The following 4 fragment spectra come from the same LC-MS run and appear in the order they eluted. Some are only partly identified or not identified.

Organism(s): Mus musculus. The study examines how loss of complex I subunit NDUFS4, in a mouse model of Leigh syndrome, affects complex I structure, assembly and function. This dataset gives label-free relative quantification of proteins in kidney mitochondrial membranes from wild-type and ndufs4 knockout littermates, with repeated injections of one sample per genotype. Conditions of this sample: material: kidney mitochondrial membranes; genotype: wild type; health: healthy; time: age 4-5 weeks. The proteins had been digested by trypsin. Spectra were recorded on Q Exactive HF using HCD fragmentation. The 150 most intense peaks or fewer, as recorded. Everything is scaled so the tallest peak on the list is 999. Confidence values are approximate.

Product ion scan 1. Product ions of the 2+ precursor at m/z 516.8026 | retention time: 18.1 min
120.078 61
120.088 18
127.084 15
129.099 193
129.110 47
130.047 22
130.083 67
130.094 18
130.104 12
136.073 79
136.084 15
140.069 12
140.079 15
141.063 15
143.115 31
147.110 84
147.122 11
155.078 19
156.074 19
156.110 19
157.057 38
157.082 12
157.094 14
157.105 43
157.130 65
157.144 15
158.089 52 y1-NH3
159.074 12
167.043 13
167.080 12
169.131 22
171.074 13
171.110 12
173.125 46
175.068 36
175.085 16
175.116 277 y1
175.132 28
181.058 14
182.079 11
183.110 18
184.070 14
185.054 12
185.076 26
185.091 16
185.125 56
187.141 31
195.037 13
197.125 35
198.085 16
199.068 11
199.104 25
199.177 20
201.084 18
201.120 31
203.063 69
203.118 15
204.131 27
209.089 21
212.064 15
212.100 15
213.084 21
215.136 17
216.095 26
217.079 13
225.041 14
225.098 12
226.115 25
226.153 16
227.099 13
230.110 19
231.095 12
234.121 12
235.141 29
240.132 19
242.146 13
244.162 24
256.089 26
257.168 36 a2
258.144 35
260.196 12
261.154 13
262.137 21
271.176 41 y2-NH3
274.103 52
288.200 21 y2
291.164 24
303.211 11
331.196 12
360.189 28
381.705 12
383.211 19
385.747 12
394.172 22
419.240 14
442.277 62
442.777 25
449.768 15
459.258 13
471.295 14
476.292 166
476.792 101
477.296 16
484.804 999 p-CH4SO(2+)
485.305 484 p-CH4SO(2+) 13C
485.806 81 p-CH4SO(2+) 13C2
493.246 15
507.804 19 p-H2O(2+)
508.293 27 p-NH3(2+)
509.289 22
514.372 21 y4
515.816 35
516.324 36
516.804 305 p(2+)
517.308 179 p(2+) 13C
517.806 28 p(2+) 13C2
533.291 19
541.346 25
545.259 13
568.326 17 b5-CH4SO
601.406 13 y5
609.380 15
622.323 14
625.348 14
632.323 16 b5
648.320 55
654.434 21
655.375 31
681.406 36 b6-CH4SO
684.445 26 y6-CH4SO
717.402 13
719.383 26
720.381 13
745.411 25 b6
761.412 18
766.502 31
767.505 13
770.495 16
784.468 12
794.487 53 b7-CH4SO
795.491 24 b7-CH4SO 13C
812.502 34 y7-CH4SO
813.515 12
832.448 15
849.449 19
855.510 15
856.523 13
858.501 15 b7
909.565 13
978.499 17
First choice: RQM[+15.9949]SLLLR
Confidence in the match: 35%
Close rivals: none of these 65%

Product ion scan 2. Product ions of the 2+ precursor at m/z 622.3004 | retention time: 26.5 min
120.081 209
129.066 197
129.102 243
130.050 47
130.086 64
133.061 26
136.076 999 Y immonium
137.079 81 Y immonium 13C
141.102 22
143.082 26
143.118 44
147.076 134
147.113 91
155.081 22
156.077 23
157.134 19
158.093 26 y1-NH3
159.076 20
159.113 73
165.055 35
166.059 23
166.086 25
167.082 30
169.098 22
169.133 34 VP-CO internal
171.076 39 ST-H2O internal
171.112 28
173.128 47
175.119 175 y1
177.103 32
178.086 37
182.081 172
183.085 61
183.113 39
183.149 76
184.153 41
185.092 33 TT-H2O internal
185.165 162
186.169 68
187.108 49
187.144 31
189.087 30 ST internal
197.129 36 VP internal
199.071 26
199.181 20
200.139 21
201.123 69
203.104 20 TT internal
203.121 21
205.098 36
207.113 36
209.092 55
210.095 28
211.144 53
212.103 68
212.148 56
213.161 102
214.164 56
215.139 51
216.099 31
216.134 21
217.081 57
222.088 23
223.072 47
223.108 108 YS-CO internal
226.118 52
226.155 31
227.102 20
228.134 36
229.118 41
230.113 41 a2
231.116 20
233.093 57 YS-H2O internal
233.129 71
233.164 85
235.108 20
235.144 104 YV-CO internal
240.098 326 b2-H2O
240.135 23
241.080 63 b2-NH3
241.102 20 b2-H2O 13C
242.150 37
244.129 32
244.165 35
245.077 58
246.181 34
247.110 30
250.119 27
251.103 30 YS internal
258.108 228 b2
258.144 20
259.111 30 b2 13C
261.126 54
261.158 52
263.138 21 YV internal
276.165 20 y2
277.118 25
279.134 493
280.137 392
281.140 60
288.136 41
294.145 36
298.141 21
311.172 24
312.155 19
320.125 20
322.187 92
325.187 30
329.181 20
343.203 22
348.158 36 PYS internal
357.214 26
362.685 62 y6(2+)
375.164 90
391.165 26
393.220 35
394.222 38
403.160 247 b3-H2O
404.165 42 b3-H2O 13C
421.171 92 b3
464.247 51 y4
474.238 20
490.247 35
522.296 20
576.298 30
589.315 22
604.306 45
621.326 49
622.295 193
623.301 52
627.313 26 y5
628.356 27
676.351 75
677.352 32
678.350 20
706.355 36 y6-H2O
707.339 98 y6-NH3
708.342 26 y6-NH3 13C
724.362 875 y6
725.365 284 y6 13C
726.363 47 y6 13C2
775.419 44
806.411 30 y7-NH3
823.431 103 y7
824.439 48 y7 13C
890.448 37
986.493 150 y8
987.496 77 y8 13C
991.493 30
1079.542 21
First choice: EQYVPYSTTR
Confidence in the match: 99%
Close rivals: none
Elemental formula: C55H82N14O19; Matched intensity: 44%; Protein's organism: Mus musculus; Termini: one end was not made by the enzyme; Stretches of unproven order: E1-Q2, S7-T8

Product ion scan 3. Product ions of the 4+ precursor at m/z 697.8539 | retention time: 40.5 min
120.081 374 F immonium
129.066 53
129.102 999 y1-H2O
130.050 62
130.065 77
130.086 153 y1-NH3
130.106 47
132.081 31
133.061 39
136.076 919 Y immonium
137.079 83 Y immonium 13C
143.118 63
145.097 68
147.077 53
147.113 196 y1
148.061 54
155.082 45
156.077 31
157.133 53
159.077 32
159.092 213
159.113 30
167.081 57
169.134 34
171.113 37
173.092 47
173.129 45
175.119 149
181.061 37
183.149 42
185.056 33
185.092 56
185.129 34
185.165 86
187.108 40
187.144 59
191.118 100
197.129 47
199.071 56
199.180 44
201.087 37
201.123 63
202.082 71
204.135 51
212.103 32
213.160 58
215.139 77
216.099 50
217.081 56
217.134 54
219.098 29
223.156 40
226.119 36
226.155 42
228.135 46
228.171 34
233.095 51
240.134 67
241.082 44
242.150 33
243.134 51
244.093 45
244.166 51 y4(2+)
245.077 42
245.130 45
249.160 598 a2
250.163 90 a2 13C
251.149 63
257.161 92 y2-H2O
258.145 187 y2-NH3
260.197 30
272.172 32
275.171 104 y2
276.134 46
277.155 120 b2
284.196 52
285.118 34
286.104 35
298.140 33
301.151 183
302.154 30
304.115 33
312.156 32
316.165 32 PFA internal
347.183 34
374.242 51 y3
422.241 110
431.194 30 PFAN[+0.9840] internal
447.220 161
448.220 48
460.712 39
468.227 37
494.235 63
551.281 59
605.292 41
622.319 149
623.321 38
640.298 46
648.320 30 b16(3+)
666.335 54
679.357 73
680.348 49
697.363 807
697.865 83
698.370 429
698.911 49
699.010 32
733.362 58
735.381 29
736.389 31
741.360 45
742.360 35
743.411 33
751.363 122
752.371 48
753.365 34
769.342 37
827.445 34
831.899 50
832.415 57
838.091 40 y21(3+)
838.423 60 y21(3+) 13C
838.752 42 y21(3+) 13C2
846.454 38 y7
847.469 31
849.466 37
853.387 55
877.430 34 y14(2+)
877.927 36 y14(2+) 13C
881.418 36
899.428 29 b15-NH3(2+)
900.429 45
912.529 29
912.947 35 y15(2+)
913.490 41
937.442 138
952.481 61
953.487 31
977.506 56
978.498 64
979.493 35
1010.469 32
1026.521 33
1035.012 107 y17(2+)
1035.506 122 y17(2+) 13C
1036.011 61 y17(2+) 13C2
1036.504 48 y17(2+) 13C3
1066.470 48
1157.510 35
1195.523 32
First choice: YLESVKPFAN[+0.9840]EDEYKKTEEIVQK
Confidence in the match: 80%
Close rivals: none of these 20%

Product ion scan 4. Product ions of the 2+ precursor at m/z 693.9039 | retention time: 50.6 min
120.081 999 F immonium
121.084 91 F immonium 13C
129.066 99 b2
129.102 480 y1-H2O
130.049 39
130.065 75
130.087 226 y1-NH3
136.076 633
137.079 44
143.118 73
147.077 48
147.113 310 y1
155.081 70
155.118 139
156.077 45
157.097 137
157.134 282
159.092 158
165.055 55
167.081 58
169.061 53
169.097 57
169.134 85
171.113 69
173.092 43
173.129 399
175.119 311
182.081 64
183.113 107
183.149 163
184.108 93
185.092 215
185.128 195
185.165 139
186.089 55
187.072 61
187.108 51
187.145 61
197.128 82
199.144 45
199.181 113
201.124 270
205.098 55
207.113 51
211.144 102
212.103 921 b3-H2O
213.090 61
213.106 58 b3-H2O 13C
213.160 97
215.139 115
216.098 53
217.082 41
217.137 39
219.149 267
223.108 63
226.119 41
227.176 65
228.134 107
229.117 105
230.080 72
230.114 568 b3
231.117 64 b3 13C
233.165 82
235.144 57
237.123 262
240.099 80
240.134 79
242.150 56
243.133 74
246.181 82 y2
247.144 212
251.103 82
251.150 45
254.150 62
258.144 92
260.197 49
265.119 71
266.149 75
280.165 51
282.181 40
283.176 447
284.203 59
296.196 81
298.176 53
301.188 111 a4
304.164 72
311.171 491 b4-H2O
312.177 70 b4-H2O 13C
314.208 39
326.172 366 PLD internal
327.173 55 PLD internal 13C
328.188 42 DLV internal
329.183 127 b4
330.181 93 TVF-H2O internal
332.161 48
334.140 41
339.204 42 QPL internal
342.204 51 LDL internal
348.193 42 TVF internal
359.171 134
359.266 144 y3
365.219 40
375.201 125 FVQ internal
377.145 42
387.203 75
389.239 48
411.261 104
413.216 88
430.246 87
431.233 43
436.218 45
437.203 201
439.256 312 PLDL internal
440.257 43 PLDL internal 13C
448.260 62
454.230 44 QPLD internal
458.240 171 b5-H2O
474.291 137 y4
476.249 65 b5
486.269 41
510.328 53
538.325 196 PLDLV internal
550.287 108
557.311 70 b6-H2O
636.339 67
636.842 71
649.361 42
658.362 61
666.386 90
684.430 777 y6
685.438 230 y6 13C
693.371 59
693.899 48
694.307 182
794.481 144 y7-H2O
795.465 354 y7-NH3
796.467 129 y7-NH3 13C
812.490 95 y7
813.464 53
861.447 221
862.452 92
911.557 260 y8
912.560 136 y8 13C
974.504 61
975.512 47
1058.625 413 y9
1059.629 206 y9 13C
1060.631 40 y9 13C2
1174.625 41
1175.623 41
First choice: GATVFVQPLDLVK
Confidence in the match: 99%
Close rivals: none
Elemental formula: C65H107N15O18; Matched intensity: 47%; Protein's organism: Mus musculus; Termini: one end was not made by the enzyme; Stretches of unproven order: G1-A2, P8-L9